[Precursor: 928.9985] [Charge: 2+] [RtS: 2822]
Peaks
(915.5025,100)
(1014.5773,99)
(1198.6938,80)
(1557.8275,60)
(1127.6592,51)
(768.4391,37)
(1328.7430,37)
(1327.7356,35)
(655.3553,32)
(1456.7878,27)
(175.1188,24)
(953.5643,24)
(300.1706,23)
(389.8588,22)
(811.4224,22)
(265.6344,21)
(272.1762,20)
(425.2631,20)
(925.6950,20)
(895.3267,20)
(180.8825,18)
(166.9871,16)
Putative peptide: IWTEEAIVFITELHR
Assignment confidence: firm
Not ruled out: n/a
Modified residues: none
Formula: C87H133N21O24
Calculated monoisotopic mass: 1855.9832 Da
Precursor mass error: -0.4 ppm
Share of listed intensity explained: 80%
Bond coverage: 11 of 14
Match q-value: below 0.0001
Source protein: Malate synthase (Fjoh_1738, A5FJ45)
Residues: 32-46
Neutral mass: 1855.982 Da
Order taken from the database: I1-W2, T11-E12, L13-H14
Peak annotations:
175.1188,y1
425.2631,y3
655.3553,y5
768.4391,y6
915.5025,y7
1014.5773,y8
1127.6592,y9
1198.6938,y10
1327.7356,y11
1456.7878,y12
1557.8275,y13
300.1706,b2
272.1762,a2
1328.7430,y11 iso1

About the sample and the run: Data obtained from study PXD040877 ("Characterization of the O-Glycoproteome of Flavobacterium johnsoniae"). The sample comes from Flavobacterium johnsoniae UW101. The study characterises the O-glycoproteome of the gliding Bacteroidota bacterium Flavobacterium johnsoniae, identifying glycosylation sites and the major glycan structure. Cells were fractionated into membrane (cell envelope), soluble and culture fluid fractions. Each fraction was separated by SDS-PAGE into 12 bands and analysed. The sample: strain: UW101; extract: SDS-PAGE gel bands, trypsin digest. The digesting enzyme was trypsin. Spectra were acquired on Orbitrap Fusion Lumos.